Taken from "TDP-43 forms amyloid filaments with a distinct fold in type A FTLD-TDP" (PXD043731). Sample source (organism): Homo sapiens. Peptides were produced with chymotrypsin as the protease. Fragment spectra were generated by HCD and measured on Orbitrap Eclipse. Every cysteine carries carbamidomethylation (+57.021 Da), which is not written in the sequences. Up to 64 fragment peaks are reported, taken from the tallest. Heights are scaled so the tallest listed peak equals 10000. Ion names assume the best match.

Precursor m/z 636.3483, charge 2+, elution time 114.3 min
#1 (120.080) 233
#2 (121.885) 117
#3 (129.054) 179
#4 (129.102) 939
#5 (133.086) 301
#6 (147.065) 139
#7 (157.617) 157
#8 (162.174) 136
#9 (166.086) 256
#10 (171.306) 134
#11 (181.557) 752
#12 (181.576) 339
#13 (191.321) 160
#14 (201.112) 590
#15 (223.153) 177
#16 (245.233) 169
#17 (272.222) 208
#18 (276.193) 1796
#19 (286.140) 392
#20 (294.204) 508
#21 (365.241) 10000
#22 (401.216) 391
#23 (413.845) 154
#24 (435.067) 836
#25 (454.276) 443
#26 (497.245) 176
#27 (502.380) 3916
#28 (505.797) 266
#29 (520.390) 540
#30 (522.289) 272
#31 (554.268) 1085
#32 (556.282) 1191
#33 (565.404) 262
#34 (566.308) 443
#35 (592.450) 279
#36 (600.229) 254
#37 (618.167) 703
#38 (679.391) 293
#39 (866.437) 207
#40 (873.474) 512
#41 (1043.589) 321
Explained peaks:
166.086  y1 +F
566.308  y4 +PRF
679.391  y5 +L
873.474  y7 +GH
1043.589  y9 +GL
522.289  y9(2+)
286.140  b3 +DLG
120.080  immonium F
Peptide call: DLGLGHLPRFF, 90%
Elemental formula: C61H90N16O14 | Precursor mass error: -0.2 ppm | Matched intensity: 9% | Bond coverage: 6 of 10 | Precursor neutral mass: 1270.682 Da